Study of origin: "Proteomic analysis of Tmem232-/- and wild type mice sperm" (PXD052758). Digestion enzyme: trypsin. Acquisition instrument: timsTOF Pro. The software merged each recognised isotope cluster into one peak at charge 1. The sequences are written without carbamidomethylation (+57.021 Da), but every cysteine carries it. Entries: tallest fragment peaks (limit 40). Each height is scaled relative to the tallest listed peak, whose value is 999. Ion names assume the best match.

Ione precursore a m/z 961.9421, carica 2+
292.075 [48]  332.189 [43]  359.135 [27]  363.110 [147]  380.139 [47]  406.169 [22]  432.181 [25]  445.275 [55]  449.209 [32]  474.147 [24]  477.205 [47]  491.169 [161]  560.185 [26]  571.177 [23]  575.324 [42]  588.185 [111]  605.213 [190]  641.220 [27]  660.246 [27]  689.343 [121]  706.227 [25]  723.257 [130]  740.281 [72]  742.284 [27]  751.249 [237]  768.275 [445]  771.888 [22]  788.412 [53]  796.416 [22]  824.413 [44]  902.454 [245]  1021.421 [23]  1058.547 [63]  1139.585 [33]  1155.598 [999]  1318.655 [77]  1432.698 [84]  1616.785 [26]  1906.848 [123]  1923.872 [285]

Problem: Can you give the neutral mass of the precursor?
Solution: Computed: 1921.870 Da. Method: (m/z − 1.00728) × 2.

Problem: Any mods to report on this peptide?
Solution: Negative.

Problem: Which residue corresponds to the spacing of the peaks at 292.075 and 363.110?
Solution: The separation is 71.035, consistent with alanine (A) at residue mass 71.037.

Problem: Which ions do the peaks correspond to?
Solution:
332.19,y3
445.28,y4
689.34,y6
788.41,y7
902.45,y8
1058.55,y10
1155.60,y11
1318.66,y12
1432.70,y13
292.08,b2
363.11,b3
491.17,b4
605.21,b5
768.28,b6
1021.42,b9
771.89,y14-H2O^2
474.15,b4-NH3
588.19,b5-NH3
751.25,b6-NH3
740.28,a6
406.17,int(QNY)
477.21,int(AQNY)

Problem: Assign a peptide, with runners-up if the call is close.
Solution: CMAQNYPGVNVDELGQK - 0.99

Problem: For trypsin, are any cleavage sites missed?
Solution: There are none.

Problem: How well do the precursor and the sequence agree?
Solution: Theoretical m/z = 961.9404, thus error = +1.8 ppm.

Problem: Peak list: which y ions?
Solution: y3, y4, y6, y7, y8, y10, y11, y12 and y13.